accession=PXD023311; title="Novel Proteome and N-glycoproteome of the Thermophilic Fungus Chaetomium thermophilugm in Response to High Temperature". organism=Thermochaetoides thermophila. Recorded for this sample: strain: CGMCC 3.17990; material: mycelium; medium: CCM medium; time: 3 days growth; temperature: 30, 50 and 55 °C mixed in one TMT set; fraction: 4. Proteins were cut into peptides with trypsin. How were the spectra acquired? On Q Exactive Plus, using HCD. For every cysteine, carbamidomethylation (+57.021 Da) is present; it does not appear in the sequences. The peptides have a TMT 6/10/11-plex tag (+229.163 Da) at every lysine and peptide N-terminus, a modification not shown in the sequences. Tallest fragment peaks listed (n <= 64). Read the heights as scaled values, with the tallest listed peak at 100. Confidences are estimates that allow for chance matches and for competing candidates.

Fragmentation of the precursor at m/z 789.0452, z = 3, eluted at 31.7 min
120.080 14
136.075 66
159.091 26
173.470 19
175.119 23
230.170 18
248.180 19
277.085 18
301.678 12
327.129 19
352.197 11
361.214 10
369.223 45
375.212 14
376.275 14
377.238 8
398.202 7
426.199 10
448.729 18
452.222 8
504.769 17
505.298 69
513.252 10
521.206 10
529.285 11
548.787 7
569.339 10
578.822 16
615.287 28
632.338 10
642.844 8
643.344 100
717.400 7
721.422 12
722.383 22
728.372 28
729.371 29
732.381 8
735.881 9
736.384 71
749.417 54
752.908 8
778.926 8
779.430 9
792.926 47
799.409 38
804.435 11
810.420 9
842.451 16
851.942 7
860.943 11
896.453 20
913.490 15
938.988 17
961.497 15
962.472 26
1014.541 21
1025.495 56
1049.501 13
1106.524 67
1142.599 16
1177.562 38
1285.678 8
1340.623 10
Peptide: FQPFM[+15.9949]EYAGSYALYNYR [0.99]
PTMs: oxidation on M5
Error: +2.1 ppm
Backbone bonds with an ion: 14 of 16
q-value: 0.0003
Protein's organism: Chaetomium thermophilum
Measured neutral mass: 2364.114 Da
Residues whose order the peaks leave open: P3-F4, N15-Y16
Ions assigned:
y1 175.119
y3 452.222
y4 615.287
y5 728.372
y6 799.409
y7 962.472
y8 1049.501
y9 1106.524
y10 1177.562
y11 1340.623
b1 377.238
b2 505.298
b4 749.417
b5 896.453
b6 1025.495
b6-CH4SO 961.497
a4 721.422
internal M[+15.9949]E 277.085
internal PFM[+15.9949]E 521.206
imm(F) 120.080
imm(Y) 136.075
intact tag 230.170